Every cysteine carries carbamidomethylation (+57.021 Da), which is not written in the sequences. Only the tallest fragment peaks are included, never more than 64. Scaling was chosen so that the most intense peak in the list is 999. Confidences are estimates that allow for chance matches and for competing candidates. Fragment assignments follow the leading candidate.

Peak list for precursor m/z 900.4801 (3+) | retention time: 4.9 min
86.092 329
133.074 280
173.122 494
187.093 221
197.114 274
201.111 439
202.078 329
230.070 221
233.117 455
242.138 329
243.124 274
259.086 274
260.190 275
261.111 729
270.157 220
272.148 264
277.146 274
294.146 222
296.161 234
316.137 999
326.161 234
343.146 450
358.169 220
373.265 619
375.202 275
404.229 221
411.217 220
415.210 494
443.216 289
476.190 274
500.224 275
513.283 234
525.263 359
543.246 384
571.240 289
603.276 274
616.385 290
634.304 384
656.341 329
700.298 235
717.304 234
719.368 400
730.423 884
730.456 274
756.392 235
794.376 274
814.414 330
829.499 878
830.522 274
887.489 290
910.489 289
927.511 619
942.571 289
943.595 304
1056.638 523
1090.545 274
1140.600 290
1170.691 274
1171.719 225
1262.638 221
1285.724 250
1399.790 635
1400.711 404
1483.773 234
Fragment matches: 525.263: b5-H2O; 730.456: y7; 814.414: b8; 829.499: y8; 910.489: b9-NH3; 927.511: b9; 1056.638: y10; 1170.691: y11; 1285.724: y12
Rank 1: SLDVQITGLPYINDNNLVNSGVILK
Posterior probability: 90%
Other possibilities: n/a
Share of listed intensity explained: 17% | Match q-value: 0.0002 | Taxon: Helicobacter pylori | Measured neutral mass: 2698.418 Da | Order not fixed by the main ion series: S1-G8, P10-N13, N16-L17, N19-K25

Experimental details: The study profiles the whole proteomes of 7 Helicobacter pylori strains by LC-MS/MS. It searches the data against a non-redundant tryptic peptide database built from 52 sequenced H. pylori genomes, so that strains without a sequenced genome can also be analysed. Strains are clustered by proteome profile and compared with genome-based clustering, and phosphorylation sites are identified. Sample conditions: organism: Helicobacter pylori. The digest was prepared with trypsin.